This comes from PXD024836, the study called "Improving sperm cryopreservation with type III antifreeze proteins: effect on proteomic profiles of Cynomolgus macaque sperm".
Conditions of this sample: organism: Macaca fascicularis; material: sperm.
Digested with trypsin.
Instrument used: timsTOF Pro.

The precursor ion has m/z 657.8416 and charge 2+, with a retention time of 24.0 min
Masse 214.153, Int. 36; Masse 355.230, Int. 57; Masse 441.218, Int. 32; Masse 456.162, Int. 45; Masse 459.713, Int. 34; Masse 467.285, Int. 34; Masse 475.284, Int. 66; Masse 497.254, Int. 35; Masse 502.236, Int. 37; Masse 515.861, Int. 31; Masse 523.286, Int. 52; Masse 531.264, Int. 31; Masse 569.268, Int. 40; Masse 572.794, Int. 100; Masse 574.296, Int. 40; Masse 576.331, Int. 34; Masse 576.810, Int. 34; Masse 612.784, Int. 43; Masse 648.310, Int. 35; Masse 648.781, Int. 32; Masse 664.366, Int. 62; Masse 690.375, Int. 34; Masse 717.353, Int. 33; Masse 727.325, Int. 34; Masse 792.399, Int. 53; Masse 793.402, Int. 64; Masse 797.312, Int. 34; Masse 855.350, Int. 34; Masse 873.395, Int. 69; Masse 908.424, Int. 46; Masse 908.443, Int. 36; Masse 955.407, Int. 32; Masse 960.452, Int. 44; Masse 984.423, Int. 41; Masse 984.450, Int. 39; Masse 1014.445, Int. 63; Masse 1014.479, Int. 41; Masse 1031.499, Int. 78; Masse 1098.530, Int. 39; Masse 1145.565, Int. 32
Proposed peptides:
1) GILAAD[Dehydrated]ESTGSIAK (0.85)
Formula: C56H95N15O21
Theoretical neutral mass: 1313.6827 Da
Mass error: -10.7 ppm
Explained intensity: 32%
Measured neutral mass: 1313.669 Da
Order not fixed by the main ion series: G1-I2, A5-D6, E7-S8, G10-S11, I12-K14
Explained peaks:
572.794 → y12(2+)
1031.499 → y11
475.284 → y5
355.230 → b4
792.399 → y8
523.286 → b6
960.452 → y10
1014.479 → y11-NH3
984.450 → b11
576.331 → y6